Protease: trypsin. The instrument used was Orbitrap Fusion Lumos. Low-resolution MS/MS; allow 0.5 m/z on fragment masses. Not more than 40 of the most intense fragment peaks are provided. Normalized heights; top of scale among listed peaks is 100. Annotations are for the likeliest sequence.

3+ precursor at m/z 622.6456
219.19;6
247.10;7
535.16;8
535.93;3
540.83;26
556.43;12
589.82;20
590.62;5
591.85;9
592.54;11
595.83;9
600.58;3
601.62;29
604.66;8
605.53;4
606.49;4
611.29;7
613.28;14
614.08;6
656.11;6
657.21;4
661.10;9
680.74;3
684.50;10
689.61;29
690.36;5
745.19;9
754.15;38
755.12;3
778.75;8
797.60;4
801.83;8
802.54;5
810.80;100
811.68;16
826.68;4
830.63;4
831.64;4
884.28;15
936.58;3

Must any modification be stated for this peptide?
Yes, it has oxidation on M13.

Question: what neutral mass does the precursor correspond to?
1864.915 Da, where the mass equals 3 times (m/z − 1.00728).

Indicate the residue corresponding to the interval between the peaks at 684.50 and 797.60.
Difference 113.10, in line with leucine or isoleucine (L/I) (residue mass 113.08).

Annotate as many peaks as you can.
  556.43 y4
  684.50 y5 +Q
  797.60 y6 +L
  661.10 y10++
  689.61 y11++ +G
  754.15 y12++ +E
  810.80 y13++ +L
  540.83 y13+++
  884.28 y14++ +F
  589.82 y14+++
  247.10 b2 +VF
  591.85 b10++
  656.11 b11++ +Q
  745.19 y12-H2O++
  219.19 a2

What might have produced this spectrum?
VFLEGHKEELQAM(ox)YR, 99%

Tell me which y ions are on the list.
y4, y5, y6, y10, y11, y12, y13 and y14.

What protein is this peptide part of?
phosphoenolpyruvate carboxylase (SELMODRAFT_148941, D8RQ18), residues 888 to 902; the same sequence is also encoded elsewhere (other genes: 1).

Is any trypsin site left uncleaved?
No cut occurred after K7, so the count is 1.